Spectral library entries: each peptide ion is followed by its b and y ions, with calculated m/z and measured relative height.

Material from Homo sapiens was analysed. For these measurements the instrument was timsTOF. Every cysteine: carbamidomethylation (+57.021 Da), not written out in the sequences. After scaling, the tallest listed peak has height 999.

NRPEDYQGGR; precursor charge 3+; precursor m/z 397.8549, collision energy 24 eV
289.162	999	y3
417.220	525	y4
497.247	331	b4
612.274	214	b5
695.311	493	y6
775.337	350	b6

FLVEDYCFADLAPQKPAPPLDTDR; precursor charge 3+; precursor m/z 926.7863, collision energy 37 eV
261.160	339	b2
360.228	444	b3
391.194	431	y3
407.209	469	y7 2+
489.271	377	b4
555.301	241	y10 2+
604.298	390	b5
619.330	190	y11 2+
667.857	491	y12 2+
703.375	999	y13 2+
716.357	105	y6
759.917	317	y14 2+
767.361	178	b6
813.410	279	y7
817.431	327	y15 2+
852.949	184	y16 2+
884.447	545	y8
926.484	342	y17 2+
927.392	209	b7
947.956	206	b16 2+
981.500	111	y9
983.474	336	b17 2+
1006.499	276	y18 2+
1074.460	193	b8
1088.031	327	y19 2+
1109.595	159	y10
1145.497	124	b9
1145.544	279	y20 2+
1210.065	564	y21 2+
1237.654	117	y11
1259.600	95	y22 2+
1260.524	146	b10
1316.142	184	y23 2+
1334.706	105	y12
1444.645	133	b12

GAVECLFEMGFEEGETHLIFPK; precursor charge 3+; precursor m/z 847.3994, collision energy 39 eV
357.177	208	b4
391.234	123	y3
517.208	316	b5
585.811	393	y10 2+
630.292	177	b6
650.333	281	y11 2+
752.378	116	y13 2+
754.461	143	y6
777.360	351	b7
817.898	999	y14 2+
882.419	382	y15 2+
906.403	127	b8
955.953	266	y16 2+
1012.495	208	y17 2+
1092.511	517	y18 2+
1149.016	247	b20 2+
1157.032	517	y19 2+
1206.566	120	y20 2+
1299.658	189	y11

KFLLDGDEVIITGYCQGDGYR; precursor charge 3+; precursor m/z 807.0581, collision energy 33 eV
338.182	586	y2
389.255	232	b3
395.204	431	y3
395.211	291	b7 2+
428.174	568	y7 2+
459.732	302	b8 2+
502.339	402	b4
509.266	380	b9 2+
509.706	439	y8 2+
510.231	125	y4
538.217	730	y9 2+
565.808	999	b10 2+
567.252	217	y5
588.741	759	y10 2+
617.366	144	b5
622.350	855	b11 2+
645.283	586	y11 2+
672.874	402	b12 2+
674.387	417	b6
695.311	383	y6
701.385	361	b13 2+
701.825	494	y12 2+
751.359	229	y13 2+
782.917	350	b14 2+
789.414	442	b7
855.341	641	y7
862.932	229	b15 2+
901.904	181	y16 2+
918.457	435	b8
926.961	417	b16 2+
955.472	306	b17 2+
1017.525	811	b9
1018.405	361	y8
1072.502	413	y19 2+
1075.426	472	y9
1123.028	217	b20 2+
1130.609	498	b10
1176.474	531	y10
1243.693	564	b11
1289.558	232	y11
1344.741	118	b12
1401.762	247	b13
1402.642	129	y12

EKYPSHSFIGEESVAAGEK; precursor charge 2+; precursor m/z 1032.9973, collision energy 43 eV
333.177	653	y3
404.214	999	y4
421.208	661	b3
518.261	661	b4
742.352	676	b6
976.452	246	b8
976.458	799	y10
1089.536	338	b9

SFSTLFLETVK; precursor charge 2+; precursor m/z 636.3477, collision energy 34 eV
235.108	991	b2
246.181	652	y2
476.271	491	y4
589.356	245	y5
683.340	229	b6
736.424	821	y6
849.508	999	y7
950.556	356	y8
1037.588	779	y9

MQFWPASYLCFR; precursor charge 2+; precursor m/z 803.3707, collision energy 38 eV
260.106	358	b2
322.187	59	y2
407.175	999	b3
482.218	84	y3
593.254	141	b4
595.302	115	y4
690.307	64	b5
758.365	155	y5
761.344	58	b6
845.397	97	y6
848.376	33	b7
916.435	92	y7
1011.439	21	b8
1013.487	683	y8
1124.523	39	b9
1199.567	179	y9
1284.554	36	b10
1346.635	113	y10
1474.694	29	y11

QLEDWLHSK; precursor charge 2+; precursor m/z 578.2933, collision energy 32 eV
234.145	831	y2
371.204	607	y3
484.288	863	y4
670.367	464	y5
785.383	871	b6
785.394	448	y6
914.437	999	y7
1027.521	599	y8